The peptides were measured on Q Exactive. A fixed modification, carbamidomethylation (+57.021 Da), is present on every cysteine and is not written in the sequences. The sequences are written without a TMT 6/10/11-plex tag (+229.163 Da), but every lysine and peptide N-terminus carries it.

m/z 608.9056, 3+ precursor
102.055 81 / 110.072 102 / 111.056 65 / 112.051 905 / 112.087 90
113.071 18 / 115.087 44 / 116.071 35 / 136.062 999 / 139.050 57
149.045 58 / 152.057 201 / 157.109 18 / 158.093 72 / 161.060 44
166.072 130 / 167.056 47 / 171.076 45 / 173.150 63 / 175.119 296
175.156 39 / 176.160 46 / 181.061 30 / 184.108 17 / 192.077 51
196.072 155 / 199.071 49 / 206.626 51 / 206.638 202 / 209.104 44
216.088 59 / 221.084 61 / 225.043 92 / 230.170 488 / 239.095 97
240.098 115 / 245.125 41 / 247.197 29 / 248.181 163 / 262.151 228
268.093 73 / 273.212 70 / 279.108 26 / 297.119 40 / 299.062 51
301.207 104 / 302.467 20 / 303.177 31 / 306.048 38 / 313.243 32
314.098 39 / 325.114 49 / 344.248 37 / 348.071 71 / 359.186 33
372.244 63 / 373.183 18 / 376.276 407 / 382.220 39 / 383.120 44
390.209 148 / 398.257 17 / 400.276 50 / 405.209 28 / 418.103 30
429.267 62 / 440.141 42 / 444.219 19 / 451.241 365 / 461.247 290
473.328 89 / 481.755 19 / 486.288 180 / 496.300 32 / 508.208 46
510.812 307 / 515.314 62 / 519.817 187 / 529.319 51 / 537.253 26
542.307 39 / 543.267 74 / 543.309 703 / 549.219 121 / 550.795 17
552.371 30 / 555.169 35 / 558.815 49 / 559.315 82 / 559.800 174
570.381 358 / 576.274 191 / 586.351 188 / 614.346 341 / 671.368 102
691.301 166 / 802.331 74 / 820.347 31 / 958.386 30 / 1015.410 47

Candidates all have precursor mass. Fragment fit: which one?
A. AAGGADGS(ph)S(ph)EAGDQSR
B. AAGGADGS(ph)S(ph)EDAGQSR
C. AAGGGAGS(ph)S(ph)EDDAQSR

C. Matched b and y ions stand at 7 for A, 7 for B and 14 for C.

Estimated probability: 99%
Fragment annotation:
| m/z | ion |
|---|---|
| 175.119 | y1 |
| 262.151 | y2 |
| 390.209 | y3 |
| 461.247 | y4 |
| 576.274 | y5 |
| 691.301 | y6 |
| 820.347 | y7 |
| 301.207 | b1 |
| 372.244 | b2 |
| 429.267 | b3 |
| 486.288 | b4 |
| 543.309 | b5 |
| 614.346 | b6 |
| 671.368 | b7 |
| 157.109 | y1-H2O |
| 158.093 | y1-NH3 |
| 245.125 | y2-NH3 |
| 373.183 | y3-NH3 |
| 444.219 | y4-NH3 |
| 802.331 | y7-H2O |
| 273.212 | a1 |
| 344.248 | a2 |
| 515.314 | a5 |
| 586.351 | a6 |
| 102.055 | immonium E |
| 112.087 | immonium R-NH3 |
| 230.170 | intact tag |